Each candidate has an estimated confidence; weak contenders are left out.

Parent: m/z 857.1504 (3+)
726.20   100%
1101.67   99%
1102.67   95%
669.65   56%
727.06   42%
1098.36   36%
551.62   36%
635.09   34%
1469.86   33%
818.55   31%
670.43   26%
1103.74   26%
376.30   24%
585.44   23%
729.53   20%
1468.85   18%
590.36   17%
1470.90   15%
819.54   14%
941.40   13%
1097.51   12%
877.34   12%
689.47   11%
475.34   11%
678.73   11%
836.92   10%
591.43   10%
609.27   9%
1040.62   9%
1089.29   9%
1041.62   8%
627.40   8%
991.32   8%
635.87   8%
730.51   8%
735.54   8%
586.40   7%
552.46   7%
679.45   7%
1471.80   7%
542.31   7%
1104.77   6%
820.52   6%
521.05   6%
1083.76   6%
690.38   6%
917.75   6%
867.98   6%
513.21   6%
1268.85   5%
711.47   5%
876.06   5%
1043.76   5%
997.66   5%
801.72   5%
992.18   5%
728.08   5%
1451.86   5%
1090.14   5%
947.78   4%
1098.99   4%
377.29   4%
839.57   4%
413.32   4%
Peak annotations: y1 at 376.30; y2 at 475.34; y3 at 590.36; y4 at 689.47; y5 at 818.55; y8 at 1101.67; y8++ at 551.62; b5 at 729.53; b8 at 1040.62; b9++ at 585.44; b10 at 1268.85; b10++ at 635.09; b11++ at 678.73; b12 at 1468.85; b19++ at 1097.51; b5-H2O at 711.47; b11-H2O++ at 669.65; b12-H2O++ at 726.20; b7 or b16++ at 941.40; y1 iso1 at 377.29; y4 iso1 at 690.38; b5 iso1 at 730.51; y5 iso1 at 819.54
Proposed sequence: [+229.1629]-VEVTAPDVEVSLPSVEVDVK[+229.1629]
Certainty: near certain, 99%
Elemental formula: C109[13C]8H195N23[15N]2O38 | Precursor error: -0.4 ppm | Share of listed intensity explained: 53% | Protein: Protein AHNAK2 (AHNAK2, Q8IVF2) | Neutral mass: 2568.429 Da

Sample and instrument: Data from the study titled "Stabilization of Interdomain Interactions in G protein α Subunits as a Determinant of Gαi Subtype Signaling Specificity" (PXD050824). Species sampled: Homo sapiens. On-bead tryptic digestion of proximity-labeled proteins, TMT 11-plex labeling, high-pH reversed-phase fractionation into eight fractions; nanoLC C18 50 cm, Orbitrap Fusion with multinotch SPS-MS3 quantitation. Protease for the digest: trypsin. Mass spectrometer: Orbitrap Fusion. Fragmentation method: CID. The fragment scans are low resolution (about ±0.5 m/z).